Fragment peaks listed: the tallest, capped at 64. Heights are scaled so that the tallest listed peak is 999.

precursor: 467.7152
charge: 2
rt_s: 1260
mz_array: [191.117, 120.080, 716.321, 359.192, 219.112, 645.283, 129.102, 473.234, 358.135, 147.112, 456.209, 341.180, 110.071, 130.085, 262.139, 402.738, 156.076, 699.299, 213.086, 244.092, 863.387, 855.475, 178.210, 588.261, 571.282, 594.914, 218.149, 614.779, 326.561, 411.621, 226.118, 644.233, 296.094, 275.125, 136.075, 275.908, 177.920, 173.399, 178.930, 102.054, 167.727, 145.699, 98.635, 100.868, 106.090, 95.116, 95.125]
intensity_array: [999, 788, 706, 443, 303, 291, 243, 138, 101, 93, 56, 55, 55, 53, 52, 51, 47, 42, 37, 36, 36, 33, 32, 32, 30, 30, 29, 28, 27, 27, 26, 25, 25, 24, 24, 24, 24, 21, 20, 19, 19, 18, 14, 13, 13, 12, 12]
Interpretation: AFAGDNPDK
ID confidence: secure
Modifications: none
Elemental formula: C40H59N11O15
Error: -3.6 ppm
Explained intensity: 86%
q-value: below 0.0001
Source protein: Multifunctional fusion protein (secDF, A5FHP4)
Location: 37-45
Organism: Flavobacterium johnsoniae
Order not shown by the fragments: none
Peak identities: 120.080 -> imm(F), 129.102 -> y1-H2O, 130.085 -> y1-NH3, 147.112 -> y1, 191.117 -> a2, 213.086 -> internal PD, 219.112 -> b2, 244.092 -> internal AGD, 262.139 -> y2, 341.180 -> y3-H2O, 358.135 -> internal AGDN, 359.192 -> y3, 456.209 -> y4-NH3, 473.234 -> y4, 588.261 -> y5, 645.283 -> y6, 699.299 -> y7-NH3, 716.321 -> y7, 863.387 -> y8

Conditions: Source organism: Flavobacterium johnsoniae UW101. Conditions of this sample: strain: UW101; extract: SDS-PAGE gel bands, trypsin digest. Digestion of the proteins employed trypsin. The instrument used was Orbitrap Fusion Lumos.